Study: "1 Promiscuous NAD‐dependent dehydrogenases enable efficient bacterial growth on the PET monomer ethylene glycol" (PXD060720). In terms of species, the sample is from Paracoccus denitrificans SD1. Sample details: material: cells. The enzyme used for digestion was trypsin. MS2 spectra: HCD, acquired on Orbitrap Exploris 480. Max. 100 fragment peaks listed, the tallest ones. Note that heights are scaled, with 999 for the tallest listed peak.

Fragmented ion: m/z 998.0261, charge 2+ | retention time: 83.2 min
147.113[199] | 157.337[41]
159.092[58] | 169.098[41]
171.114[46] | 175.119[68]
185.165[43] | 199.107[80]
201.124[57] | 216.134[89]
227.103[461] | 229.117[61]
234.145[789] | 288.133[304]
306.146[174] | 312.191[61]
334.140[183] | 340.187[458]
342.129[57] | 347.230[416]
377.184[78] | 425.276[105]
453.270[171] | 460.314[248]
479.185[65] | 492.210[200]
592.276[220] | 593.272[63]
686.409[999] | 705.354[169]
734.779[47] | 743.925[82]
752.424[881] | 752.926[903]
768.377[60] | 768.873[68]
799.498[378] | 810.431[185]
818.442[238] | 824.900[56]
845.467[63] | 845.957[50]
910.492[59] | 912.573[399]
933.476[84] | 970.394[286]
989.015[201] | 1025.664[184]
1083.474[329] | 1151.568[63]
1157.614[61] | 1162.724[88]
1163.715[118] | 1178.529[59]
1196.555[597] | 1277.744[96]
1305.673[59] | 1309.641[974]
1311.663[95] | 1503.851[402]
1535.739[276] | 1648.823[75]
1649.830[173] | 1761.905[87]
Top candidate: ASFADPEN(deam)HIILPEIISK (98%)
Modified residues: deamidation on N8; Explained intensity: 85%; Bond coverage: 13 of 17; Measured neutral mass: 1994.038 Da; Stretches of unproven order: A1-F3, P6-E7, P13-E14
Marked peaks: 147.113 is y1+, 199.107 is internal-PE-CO, 201.124 is internal-IS, 216.134 is y2-H2O+, 227.103 is internal-PE, 234.145 is y2+, 288.133 is b3-H2O+, 306.146 is b3+, 334.140 is internal-FAD, 340.187 is internal-LPE, 342.129 is internal-DPE, 347.230 is y3+, 377.184 is b4+, 453.270 is internal-ILPE, 460.314 is y4+, 492.210 is b5+, 592.276 is internal-PEN(deam)HI, 686.409 is y6+, 705.354 is internal-PEN(deam)HII, 752.424 is y13++, 752.926 is y13++ iso1, 768.377 is b14++, 768.873 is b14++ iso1, 799.498 is y7+, 845.467 is y15++, 912.573 is y8+, 970.394 is b9+, 989.015 is parent-H2O++, 1025.664 is y9+, 1083.474 is b10+, 1162.724 is y10+, 1196.555 is b11+, 1277.744 is y11+, 1309.641 is b12+, 1503.851 is y13+, 1535.739 is b14+, 1648.823 is b15+, 1761.905 is b16+